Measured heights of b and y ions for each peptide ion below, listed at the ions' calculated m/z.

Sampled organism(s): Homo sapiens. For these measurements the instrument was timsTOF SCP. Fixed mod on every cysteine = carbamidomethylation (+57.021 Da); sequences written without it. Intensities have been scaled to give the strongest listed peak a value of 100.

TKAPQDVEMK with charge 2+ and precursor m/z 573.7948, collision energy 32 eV
BEGIN PEAKS
230.150 [55] "b(2)"
278.153 [52] "y(2)"
301.187 [79] "b(3)"
398.240 [81] "b(4)"
407.196 [52] "y(3)"
506.264 [24] "y(4)"
526.298 [52] "b(5)"
621.291 [59] "y(5)"
641.325 [100] "b(6)"
740.394 [33] "b(7)"
749.350 [34] "y(6)"
846.403 [8] "y(7)"
869.436 [31] "b(8)"
917.440 [59] "y(8)"
END PEAKS

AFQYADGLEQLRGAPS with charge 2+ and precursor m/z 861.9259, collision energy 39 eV
BEGIN PEAKS
219.113 [82] "b(2)"
274.140 [66] "y(3)"
347.171 [60] "b(3)"
487.262 [44] "y(5)"
510.235 [55] "b(4)"
581.272 [100] "b(5)"
600.346 [95] "y(6)"
696.299 [59] "b(6)"
728.405 [43] "y(7)"
753.320 [25] "b(7)"
857.448 [49] "y(8)"
866.404 [48] "b(8)"
970.532 [60] "y(9)"
995.447 [35] "b(9)"
1027.553 [33] "y(10)"
1142.580 [50] "y(11)"
1213.617 [96] "y(12)"
1376.680 [43] "y(13)"
END PEAKS

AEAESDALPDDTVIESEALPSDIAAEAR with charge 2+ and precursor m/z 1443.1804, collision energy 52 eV
BEGIN PEAKS
375.199 [31] "y(3)"
401.167 [48] "b(4)"
446.236 [41] "y(4)"
488.199 [59] "b(5)"
517.273 [46] "y(5)"
630.357 [44] "y(6)"
674.263 [100] "b(7)"
745.384 [32] "y(7)"
787.347 [57] "b(8)"
884.400 [15] "b(9)"
929.469 [88] "y(9)"
1042.553 [40] "y(10)"
1113.590 [38] "y(11)"
1314.570 [6] "b(13)"
1329.664 [25] "y(13)"
1571.791 [38] "y(15)"
END PEAKS

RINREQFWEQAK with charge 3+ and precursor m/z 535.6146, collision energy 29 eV
BEGIN PEAKS
218.150 [16] "y(2)"
270.672 [18] "b(4)++"
335.193 [25] "b(5)++"
346.208 [33] "y(3)"
384.235 [20] "b(3)"
399.222 [21] "b(6)++"
404.703 [26] "y(6)++"
468.732 [22] "y(7)++"
472.757 [34] "b(7)++"
475.251 [20] "y(4)"
540.336 [15] "b(4)"
565.796 [19] "b(8)++"
611.304 [26] "y(9)++"
630.318 [100] "b(9)++"
661.330 [23] "y(5)"
668.326 [30] "y(10)++"
669.379 [19] "b(5)"
694.347 [50] "b(10)++"
724.868 [18] "y(11)++"
729.865 [25] "b(11)++"
808.399 [36] "y(6)"
936.457 [15] "y(7)"
944.506 [20] "b(7)"
END PEAKS

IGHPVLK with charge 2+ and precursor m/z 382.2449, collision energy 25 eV
BEGIN PEAKS
260.197 [64] "y(2)"
308.172 [40] "b(3)"
359.265 [100] "y(3)"
405.224 [41] "b(4)"
504.293 [47] "b(5)"
617.377 [63] "b(6)"
END PEAKS

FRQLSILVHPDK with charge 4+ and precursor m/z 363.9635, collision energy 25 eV
BEGIN PEAKS
304.177 [82] "b(2)"
359.193 [76] "y(3)"
432.235 [100] "b(3)"
595.320 [10] "y(5)"
596.353 [80] "b(10)++"
632.352 [37] "b(5)"
708.404 [54] "y(6)"
END PEAKS

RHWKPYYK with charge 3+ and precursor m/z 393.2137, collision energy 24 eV
BEGIN PEAKS
294.167 [47] "b(2)"
304.674 [56] "b(4)++"
310.176 [100] "y(2)"
349.697 [6] "y(5)++"
353.201 [44] "b(5)++"
434.732 [32] "b(6)++"
473.239 [51] "y(3)"
480.247 [55] "b(3)"
516.264 [56] "b(7)++"
570.292 [80] "y(4)"
608.342 [50] "b(4)"
698.387 [51] "y(5)"
868.458 [37] "b(6)"
END PEAKS

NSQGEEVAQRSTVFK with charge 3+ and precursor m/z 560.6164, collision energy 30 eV
BEGIN PEAKS
294.181 [38] "y(2)"
330.141 [73] "b(3)"
468.767 [88] "y(8)++"
494.297 [80] "y(4)"
518.301 [100] "y(9)++"
581.329 [88] "y(5)"
647.344 [65] "y(11)++"
675.854 [74] "y(12)++"
739.884 [73] "y(13)++"
767.368 [43] "b(14)++"
783.400 [74] "y(14)++"
865.489 [71] "y(7)"
936.526 [41] "y(8)"
1035.595 [50] "y(9)"
END PEAKS

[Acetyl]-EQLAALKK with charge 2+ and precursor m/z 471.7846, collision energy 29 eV
BEGIN PEAKS
275.208 [38] "y(2)"
300.119 [70] "b(2)"
388.292 [41] "y(3)"
413.203 [32] "b(3)"
459.329 [39] "y(4)"
484.240 [31] "b(4)"
530.366 [100] "y(5)"
555.277 [30] "b(5)"
643.450 [5] "y(6)"
668.361 [17] "b(6)"
END PEAKS

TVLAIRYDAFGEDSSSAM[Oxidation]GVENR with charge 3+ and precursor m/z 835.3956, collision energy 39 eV
BEGIN PEAKS
289.162 [60] "y(2)"
314.207 [35] "b(3)"
396.687 [100] "y(7)++"
418.204 [35] "y(3)"
483.719 [49] "y(9)++"
502.282 [76] "b(9)++"
517.273 [38] "y(4)"
574.294 [46] "y(5)"
575.816 [35] "b(10)++"
584.749 [45] "y(11)++"
604.327 [56] "b(11)++"
649.270 [66] "y(12)++"
654.430 [28] "b(6)"
677.781 [59] "y(13)++"
721.330 [30] "y(6)"
769.878 [56] "b(14)++"
792.367 [43] "y(7)"
817.493 [31] "b(7)"
844.347 [67] "y(16)++"
879.399 [48] "y(8)"
932.520 [40] "b(8)"
966.431 [40] "y(9)"
1095.990 [66] "y(20)++"
1150.625 [34] "b(10)"
END PEAKS

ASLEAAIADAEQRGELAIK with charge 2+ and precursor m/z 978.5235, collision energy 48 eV
BEGIN PEAKS
260.197 [63] "y(2)"
401.203 [86] "b(4)"
444.318 [50] "y(4)"
472.240 [69] "b(5)"
543.277 [63] "b(6)"
656.361 [46] "b(7)"
727.398 [67] "b(8)"
786.483 [42] "y(7)"
842.425 [44] "b(9)"
914.542 [40] "y(8)"
1114.621 [39] "y(10)"
1229.648 [14] "y(11)"
1300.686 [100] "y(12)"
END PEAKS

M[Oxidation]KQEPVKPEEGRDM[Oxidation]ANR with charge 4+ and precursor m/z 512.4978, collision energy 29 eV
BEGIN PEAKS
276.138 [28] "b(2)"
289.162 [6] "y(2)"
311.634 [2] "y(5)++"
315.649 [27] "b(5)++"
360.199 [12] "y(3)"
404.196 [33] "b(3)"
418.196 [31] "y(7)++"
482.717 [19] "y(8)++"
533.239 [32] "b(4)"
542.279 [40] "b(9)++"
547.238 [20] "y(9)++"
595.765 [100] "y(10)++"
622.261 [20] "y(5)"
630.292 [10] "b(5)"
709.346 [25] "y(12)++"
713.361 [5] "b(12)++"
729.360 [17] "b(6)"
757.873 [27] "y(13)++"
822.394 [30] "y(14)++"
844.393 [10] "b(14)++"
END PEAKS